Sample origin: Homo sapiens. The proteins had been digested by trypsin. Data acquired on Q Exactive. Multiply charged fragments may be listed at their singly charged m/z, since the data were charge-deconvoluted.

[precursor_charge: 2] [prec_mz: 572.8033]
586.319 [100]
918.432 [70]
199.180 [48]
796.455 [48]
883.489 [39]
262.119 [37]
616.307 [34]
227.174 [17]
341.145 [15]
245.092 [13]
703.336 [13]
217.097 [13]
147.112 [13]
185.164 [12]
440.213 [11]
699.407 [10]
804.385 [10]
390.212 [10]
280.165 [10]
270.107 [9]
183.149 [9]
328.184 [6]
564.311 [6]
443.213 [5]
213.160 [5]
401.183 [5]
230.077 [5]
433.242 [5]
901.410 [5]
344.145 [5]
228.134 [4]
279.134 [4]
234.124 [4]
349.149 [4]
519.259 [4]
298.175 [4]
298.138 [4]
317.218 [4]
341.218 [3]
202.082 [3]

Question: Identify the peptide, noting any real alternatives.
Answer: FNSPLPGDAVK (confidence 99%)

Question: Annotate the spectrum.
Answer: 147.11 [y1], 202.08 [int NS], 234.12 [a2], 245.09 [b2-NH3], 262.12 [b2], 270.11 [int PGD], 280.17 [int SPL-H2O], 298.18 [int SPL], 317.22 [y3], 341.15 [int PGDA], 349.15 [b3], 433.24 [y9-H2O²⁺], 440.21 [int PGDAV], 586.32 [y6], 699.41 [y7], 796.46 [y8], 883.49 [y9]